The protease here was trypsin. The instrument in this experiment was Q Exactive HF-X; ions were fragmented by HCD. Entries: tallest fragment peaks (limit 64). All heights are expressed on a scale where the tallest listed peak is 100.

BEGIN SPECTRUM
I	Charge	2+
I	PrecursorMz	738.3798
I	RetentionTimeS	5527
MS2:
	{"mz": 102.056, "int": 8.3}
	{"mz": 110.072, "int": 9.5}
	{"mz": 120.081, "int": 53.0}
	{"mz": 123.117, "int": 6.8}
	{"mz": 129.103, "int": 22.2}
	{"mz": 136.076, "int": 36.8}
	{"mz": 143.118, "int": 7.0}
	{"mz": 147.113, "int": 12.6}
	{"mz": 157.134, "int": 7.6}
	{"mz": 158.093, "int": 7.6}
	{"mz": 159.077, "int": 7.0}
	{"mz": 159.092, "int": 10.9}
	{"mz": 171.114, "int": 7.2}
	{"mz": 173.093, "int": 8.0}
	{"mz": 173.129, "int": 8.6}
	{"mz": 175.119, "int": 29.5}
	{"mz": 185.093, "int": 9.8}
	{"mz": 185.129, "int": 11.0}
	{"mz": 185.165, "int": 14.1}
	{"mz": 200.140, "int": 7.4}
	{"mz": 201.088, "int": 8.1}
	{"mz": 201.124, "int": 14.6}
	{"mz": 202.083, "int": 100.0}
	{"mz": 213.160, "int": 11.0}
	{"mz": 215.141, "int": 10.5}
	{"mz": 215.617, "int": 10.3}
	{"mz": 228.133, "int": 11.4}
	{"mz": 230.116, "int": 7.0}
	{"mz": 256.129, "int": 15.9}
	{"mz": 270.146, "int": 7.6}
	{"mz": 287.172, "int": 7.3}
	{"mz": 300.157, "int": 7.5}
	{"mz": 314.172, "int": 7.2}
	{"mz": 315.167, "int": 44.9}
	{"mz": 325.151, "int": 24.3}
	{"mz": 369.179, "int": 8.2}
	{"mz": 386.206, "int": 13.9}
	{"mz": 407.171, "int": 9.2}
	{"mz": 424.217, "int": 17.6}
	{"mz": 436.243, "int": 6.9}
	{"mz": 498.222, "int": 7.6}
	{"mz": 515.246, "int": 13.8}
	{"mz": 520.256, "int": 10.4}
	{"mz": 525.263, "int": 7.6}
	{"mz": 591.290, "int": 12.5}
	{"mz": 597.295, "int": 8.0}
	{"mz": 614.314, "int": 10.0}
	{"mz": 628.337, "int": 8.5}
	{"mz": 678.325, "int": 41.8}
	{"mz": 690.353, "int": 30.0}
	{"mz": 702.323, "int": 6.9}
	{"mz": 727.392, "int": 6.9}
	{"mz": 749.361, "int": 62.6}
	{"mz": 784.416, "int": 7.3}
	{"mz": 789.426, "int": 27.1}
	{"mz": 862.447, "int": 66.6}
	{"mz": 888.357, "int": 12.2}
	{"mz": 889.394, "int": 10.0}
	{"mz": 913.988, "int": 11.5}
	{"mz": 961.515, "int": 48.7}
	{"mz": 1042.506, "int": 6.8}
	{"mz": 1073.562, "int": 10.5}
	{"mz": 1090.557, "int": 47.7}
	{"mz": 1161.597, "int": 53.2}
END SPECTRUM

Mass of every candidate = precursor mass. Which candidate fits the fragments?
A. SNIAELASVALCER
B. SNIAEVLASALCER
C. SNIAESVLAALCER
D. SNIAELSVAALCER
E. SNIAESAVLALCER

SNIAEVLASALCER, listed as B.

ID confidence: very high
Fragment matches:
175.119 y1
407.171 y3
520.256 y4
591.290 y5
678.325 y6
749.361 y7
862.447 y8
961.515 y9
1090.557 y10
1161.597 y11
202.083 b2
315.167 b3
386.206 b4
515.246 b5
614.314 b6
727.392 b7
158.093 y1-17
369.179 b4-17
498.222 b5-17
287.172 a3
157.134 internal IA-28
159.077 internal AS
173.093 internal AE-28
185.129 internal IA
185.165 internal VL-28
200.140 internal NI-28
201.088 internal AE
213.160 internal VL
228.133 internal NI
230.116 internal ASA
300.157 internal AEV
314.172 internal IAE
102.056 E immonium